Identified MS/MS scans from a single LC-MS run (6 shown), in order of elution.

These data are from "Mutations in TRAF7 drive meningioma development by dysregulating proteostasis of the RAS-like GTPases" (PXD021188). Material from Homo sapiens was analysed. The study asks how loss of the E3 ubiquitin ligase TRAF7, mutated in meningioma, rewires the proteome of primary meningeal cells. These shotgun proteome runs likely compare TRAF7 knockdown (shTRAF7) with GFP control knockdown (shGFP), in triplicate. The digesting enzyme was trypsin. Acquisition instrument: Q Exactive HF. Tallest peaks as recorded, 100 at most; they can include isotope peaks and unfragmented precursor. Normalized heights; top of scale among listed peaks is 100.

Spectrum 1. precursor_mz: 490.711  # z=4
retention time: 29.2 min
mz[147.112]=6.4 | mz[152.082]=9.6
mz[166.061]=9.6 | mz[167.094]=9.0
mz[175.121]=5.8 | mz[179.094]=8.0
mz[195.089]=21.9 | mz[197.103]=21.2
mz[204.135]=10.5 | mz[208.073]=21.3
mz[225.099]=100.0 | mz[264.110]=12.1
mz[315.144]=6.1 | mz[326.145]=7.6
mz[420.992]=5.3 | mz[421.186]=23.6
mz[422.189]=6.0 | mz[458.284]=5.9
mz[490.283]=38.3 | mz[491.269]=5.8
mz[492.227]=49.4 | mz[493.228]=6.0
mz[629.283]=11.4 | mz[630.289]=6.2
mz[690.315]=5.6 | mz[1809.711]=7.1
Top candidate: SHTGDRPYQC(+57.02)EHAGC(+57.02)GK (confidence 90%)
Monoisotopic mass: 1958.8112 Da | Observed mass: 1958.815 Da
Peak identities: 147.112 (y1), 197.103 (a2), 204.135 (y2), 225.099 (b2), 315.144 (y6²⁺), 326.145 (b3), 421.186 (y4), 422.189 (y4 iso1), 629.283 (y6), 630.289 (y6 iso1)

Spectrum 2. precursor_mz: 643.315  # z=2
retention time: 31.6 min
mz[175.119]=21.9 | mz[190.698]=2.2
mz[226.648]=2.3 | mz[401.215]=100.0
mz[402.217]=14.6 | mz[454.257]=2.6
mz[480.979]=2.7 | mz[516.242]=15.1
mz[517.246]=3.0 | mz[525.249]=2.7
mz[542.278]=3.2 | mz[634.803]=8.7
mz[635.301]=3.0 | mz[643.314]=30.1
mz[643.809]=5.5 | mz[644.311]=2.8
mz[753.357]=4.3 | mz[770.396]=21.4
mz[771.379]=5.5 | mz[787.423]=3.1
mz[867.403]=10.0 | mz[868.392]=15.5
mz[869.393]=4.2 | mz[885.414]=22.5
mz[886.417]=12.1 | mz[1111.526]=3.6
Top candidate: RRNDLDDPER (confidence 90%)
Monoisotopic mass: 1284.6171 Da | Observed mass: 1284.615 Da
Peak identities: 175.119 (y1), 401.215 (y3), 402.217 (y3 iso1), 516.242 (y4), 517.246 (y4 iso1), 525.249 (b4-NH3), 542.278 (b4), 634.803 (precursor-NH3²⁺), 635.301 (precursor-NH3²⁺ iso1), 643.314 (precursor²⁺), 753.357 (b6-NH3), 770.396 (b6), 867.403 (b7-H2O), 868.392 (b7-NH3), 869.393 (b7-NH3 iso1), 885.414 (b7), 886.417 (b7 iso1), 1111.526 (b9)

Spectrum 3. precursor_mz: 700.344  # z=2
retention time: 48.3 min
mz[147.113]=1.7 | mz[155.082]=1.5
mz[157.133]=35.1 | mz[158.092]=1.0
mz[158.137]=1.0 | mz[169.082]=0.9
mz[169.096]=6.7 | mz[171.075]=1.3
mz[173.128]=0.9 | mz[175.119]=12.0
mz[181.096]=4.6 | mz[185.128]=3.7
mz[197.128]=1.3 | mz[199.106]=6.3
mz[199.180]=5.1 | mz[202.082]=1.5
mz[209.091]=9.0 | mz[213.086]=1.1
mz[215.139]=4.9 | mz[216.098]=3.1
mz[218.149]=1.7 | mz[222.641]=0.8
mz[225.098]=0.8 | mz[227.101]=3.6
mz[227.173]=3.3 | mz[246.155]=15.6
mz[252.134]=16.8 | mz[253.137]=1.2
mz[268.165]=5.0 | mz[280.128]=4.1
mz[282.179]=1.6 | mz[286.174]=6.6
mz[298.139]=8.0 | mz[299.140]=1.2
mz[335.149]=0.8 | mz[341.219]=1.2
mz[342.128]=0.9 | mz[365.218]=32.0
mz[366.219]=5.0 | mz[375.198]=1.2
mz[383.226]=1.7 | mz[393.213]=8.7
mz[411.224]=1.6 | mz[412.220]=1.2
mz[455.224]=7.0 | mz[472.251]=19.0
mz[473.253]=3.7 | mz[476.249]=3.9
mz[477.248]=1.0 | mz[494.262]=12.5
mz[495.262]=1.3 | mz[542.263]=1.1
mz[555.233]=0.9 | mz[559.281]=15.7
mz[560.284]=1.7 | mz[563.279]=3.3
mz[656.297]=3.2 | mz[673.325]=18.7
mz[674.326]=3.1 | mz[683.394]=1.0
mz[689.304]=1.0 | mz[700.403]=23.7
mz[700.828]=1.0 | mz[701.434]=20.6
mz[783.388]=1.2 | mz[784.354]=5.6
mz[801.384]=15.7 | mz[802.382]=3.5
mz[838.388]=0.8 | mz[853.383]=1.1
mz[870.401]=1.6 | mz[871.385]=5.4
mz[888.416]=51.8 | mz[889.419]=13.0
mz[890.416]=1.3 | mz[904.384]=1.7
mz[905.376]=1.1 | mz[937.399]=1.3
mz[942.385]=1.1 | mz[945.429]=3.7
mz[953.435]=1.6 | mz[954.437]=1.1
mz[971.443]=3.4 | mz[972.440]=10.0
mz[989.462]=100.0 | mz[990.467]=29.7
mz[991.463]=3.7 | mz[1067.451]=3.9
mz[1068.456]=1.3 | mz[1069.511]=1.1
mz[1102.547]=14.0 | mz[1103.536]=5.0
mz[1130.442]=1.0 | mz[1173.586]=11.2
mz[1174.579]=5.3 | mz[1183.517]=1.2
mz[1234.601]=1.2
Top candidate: EPAITSQNSPEAR (confidence 99%)
Monoisotopic mass: 1398.6739 Da | Observed mass: 1398.673 Da
Peak identities: 157.133 (int AI-CO), 158.092 (y1-NH3), 158.137 (int AI-CO iso1), 169.096 (int PA), 175.119 (y1), 185.128 (int AI), 197.128 (int IT-H2O), 199.106 (a2), 202.082 (int NS), 209.091 (b2-H2O), 215.139 (int IT), 216.098 (int SQ), 227.101 (b2), 246.155 (y2), 268.165 (int AIT-H2O), 280.128 (b3-H2O), 282.179 (int PAI), 286.174 (int AIT), 298.139 (b3), 299.140 (b3 iso1), 375.198 (y3), 383.226 (a4), 393.213 (b4-H2O), 411.224 (b4), 455.224 (y4-NH3), 472.251 (y4), 473.253 (y4 iso1), 494.262 (b5-H2O), 495.262 (b5-H2O iso1), 559.281 (y5), 560.284 (y5 iso1), 656.297 (y6-NH3), 673.325 (y6), 674.326 (y6 iso1), 784.354 (y7-NH3), 801.384 (y7), 802.382 (y7 iso1), 870.401 (y8-H2O), 871.385 (y8-NH3), 888.416 (y8), 889.419 (y8 iso1), 890.416 (y8 iso2), 972.440 (y9-NH3), 989.462 (y9), 990.467 (y9 iso1), 991.463 (y9 iso2), 1102.547 (y10), 1173.586 (y11), 1174.579 (y11 iso1)

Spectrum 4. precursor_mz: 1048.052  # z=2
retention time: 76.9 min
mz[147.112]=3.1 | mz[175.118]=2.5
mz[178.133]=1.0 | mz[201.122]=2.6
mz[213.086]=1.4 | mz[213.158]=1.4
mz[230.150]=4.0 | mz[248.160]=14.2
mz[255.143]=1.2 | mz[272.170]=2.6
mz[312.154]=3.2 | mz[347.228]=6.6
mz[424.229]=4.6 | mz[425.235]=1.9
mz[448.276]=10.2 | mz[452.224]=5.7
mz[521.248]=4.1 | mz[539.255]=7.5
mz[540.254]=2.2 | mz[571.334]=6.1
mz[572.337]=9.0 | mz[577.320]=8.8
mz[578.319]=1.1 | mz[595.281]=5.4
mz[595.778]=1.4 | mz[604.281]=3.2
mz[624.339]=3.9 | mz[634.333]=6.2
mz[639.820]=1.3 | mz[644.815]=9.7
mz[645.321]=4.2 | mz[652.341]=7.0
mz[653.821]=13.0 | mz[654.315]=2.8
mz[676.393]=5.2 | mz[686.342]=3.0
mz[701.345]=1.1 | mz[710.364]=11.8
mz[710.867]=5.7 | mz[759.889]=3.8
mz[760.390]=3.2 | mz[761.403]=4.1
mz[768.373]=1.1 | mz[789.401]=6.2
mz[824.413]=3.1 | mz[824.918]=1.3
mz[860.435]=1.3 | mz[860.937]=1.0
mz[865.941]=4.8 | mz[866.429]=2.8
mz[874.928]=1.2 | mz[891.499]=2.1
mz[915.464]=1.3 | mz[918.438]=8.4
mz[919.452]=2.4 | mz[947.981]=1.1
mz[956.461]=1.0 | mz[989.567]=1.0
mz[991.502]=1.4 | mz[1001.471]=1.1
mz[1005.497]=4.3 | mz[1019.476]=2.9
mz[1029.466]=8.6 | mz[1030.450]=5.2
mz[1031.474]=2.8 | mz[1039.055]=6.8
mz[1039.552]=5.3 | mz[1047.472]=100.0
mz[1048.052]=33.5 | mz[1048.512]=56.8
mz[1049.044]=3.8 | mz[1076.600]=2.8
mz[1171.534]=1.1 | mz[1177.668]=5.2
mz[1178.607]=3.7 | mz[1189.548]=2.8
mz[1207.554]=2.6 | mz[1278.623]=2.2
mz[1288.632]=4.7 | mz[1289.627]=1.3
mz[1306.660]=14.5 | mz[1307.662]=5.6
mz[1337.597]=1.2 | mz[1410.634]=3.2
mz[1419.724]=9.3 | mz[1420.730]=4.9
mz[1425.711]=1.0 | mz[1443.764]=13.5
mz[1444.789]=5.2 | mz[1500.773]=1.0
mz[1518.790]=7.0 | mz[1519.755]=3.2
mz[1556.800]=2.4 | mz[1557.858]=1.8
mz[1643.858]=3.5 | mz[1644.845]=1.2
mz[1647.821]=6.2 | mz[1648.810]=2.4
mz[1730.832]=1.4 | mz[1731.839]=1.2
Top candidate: LSGGHSLHETSTVLVETVTK (confidence 99%)
Monoisotopic mass: 2094.0957 Da | Observed mass: 2094.089 Da
Peak identities: 147.112 (y1), 201.122 (b2), 213.158 (int VL), 230.150 (a3), 248.160 (y2), 347.228 (y3), 424.229 (a5), 425.235 (a5 iso1), 448.276 (y4), 452.224 (b5), 521.248 (b6-H2O), 539.255 (b6), 540.254 (b6 iso1), 577.320 (y5), 578.319 (y5 iso1), 595.281 (b12-H2O²⁺), 595.778 (b12-H2O²⁺ iso1), 604.281 (b12²⁺), 634.333 (b7-H2O), 644.815 (b13-H2O²⁺), 645.321 (b13-H2O²⁺ iso1), 652.341 (b7), 653.821 (b13²⁺), 676.393 (y6), 701.345 (b14-H2O²⁺), 710.364 (b14²⁺), 710.867 (b14²⁺ iso1), 759.889 (b15²⁺), 760.390 (b15²⁺ iso1), 761.403 (a8), 789.401 (b8), 824.413 (b16²⁺), 824.918 (b16²⁺ iso1), 865.941 (b17-H2O²⁺), 874.928 (b17²⁺), 915.464 (b18-H2O²⁺), 918.438 (b9), 947.981 (y18²⁺), 989.567 (y9), 991.502 (y19²⁺), 1001.471 (b10-H2O), 1019.476 (b10), 1039.055 (precursor-H2O²⁺), 1039.552 (precursor-H2O²⁺ iso1), 1048.052 (precursor²⁺), 1076.600 (y10), 1177.668 (y11), 1189.548 (b12-H2O), 1207.554 (b12), 1288.632 (b13-H2O), 1289.627 (b13-H2O iso1), 1306.660 (b13), 1307.662 (b13 iso1), 1419.724 (b14), 1420.730 (b14 iso1), 1443.764 (y13), 1500.773 (b15-H2O), 1518.790 (b15), 1643.858 (y15), 1647.821 (b16), 1730.832 (b17-H2O), 1731.839 (b17-H2O iso1)

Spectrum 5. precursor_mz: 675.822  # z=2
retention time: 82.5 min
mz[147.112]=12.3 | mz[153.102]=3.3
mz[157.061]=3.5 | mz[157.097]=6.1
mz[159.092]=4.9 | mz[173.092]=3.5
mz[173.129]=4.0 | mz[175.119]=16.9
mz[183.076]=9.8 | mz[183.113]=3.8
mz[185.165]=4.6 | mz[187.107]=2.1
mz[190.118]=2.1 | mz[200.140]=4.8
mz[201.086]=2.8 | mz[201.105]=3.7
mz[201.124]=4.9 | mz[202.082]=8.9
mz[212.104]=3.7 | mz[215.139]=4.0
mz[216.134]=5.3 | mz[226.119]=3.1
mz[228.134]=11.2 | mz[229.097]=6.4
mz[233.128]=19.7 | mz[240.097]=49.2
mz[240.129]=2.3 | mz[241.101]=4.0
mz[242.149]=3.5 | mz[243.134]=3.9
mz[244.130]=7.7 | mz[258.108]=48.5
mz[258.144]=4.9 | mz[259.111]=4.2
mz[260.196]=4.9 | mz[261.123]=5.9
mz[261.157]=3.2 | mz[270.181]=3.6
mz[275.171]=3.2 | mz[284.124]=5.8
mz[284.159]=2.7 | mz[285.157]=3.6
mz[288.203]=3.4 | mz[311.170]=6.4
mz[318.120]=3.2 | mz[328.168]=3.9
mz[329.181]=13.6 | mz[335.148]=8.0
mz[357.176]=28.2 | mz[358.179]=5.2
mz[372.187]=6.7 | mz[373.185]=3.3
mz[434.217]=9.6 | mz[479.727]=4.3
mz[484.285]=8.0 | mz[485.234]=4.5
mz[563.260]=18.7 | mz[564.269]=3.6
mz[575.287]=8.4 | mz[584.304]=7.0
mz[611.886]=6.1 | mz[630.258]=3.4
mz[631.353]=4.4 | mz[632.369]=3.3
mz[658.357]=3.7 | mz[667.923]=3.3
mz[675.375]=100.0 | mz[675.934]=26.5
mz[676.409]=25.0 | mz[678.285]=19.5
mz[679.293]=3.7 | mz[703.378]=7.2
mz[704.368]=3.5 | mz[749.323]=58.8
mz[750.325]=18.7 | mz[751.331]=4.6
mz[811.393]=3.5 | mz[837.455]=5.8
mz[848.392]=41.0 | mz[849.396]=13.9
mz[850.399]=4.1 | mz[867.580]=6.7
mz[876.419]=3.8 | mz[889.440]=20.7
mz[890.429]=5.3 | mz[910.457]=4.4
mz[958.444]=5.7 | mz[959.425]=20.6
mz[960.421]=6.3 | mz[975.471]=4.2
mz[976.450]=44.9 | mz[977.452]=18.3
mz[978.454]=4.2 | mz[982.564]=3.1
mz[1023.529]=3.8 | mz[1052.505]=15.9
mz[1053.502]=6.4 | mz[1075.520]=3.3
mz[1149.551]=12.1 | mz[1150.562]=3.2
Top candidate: SNPYGEWQEIK (confidence 90%)
Monoisotopic mass: 1349.6252 Da | Observed mass: 1349.629 Da
Peak identities: 147.112 (y1), 159.092 (Imm-W), 202.082 (b2), 260.196 (y2), 575.287 (y9²⁺), 703.378 (y5), 889.440 (y7), 1052.505 (y8), 1053.502 (y8 iso1), 1149.551 (y9), 1150.562 (y9 iso1)

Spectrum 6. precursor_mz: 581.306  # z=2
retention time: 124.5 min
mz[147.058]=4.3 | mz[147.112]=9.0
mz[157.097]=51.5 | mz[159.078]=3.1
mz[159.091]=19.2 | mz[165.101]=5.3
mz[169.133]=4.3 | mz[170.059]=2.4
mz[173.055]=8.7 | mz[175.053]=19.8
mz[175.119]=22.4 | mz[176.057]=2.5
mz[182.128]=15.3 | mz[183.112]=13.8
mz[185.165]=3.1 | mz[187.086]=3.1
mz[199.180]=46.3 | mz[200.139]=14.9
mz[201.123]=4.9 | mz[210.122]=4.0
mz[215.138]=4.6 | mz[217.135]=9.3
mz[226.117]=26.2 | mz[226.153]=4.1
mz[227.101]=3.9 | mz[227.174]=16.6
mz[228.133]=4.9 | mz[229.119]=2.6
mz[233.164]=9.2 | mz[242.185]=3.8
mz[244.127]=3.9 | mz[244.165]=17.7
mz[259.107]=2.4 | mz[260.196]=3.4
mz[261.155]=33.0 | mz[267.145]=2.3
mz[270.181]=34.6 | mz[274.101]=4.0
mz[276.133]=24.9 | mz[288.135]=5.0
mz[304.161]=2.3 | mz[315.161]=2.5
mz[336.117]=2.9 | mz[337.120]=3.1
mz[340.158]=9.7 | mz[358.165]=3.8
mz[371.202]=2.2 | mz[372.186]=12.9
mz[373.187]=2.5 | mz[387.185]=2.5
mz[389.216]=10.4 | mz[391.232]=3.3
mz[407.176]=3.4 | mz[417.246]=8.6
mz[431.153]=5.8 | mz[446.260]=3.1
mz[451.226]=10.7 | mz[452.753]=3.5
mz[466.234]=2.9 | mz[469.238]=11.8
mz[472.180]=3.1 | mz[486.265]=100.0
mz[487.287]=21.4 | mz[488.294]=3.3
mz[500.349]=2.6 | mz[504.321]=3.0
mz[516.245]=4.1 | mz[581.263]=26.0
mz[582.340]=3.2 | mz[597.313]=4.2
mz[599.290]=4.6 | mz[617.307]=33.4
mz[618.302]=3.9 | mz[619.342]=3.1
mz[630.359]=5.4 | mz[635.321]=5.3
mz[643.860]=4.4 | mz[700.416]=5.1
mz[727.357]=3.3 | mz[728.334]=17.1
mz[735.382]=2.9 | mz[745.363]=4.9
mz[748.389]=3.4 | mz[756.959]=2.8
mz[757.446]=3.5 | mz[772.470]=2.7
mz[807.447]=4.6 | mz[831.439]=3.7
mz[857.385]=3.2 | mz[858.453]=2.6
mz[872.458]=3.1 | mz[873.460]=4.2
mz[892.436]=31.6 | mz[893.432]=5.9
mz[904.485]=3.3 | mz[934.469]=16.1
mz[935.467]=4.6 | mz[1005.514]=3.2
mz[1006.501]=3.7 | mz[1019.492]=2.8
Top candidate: RM(+15.99)LEAQLER (confidence 90%)
Monoisotopic mass: 1160.5972 Da | Observed mass: 1160.597 Da
Peak identities: 175.119 (y1), 304.161 (y2), 417.246 (y3), 599.290 (b5-H2O), 617.307 (b5), 727.357 (b6-H2O), 728.334 (b6-NH3), 745.363 (b6), 858.453 (b7), 1005.514 (y8)